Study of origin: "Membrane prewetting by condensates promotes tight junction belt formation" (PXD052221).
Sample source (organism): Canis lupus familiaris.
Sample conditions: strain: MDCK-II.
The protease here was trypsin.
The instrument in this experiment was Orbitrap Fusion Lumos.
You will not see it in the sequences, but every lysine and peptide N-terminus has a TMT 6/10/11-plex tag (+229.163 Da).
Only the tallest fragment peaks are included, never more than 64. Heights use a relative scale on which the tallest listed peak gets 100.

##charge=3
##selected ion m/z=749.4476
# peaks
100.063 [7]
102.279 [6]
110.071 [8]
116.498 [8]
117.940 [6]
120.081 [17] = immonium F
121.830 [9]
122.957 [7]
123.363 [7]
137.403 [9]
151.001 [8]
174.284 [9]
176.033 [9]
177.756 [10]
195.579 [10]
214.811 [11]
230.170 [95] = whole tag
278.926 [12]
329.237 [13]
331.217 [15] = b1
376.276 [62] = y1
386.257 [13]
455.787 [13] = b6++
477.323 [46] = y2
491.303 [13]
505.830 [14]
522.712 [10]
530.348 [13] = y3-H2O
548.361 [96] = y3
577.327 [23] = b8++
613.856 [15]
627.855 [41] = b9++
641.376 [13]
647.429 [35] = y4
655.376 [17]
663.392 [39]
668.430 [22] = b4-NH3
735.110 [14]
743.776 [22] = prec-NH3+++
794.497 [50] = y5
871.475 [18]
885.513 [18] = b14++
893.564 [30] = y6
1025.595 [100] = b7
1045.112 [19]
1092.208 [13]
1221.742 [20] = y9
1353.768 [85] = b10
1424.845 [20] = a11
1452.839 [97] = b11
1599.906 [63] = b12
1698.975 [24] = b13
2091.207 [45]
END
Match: TVVRPQDQTVVFVATK
ID confidence: 0.99
Mods: only the fixed ones | Elemental formula: C96[13C]8H174N24[15N]2O28 | Bond coverage: 11 of 15 | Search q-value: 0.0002 | Stretches of unproven order: V2-Q6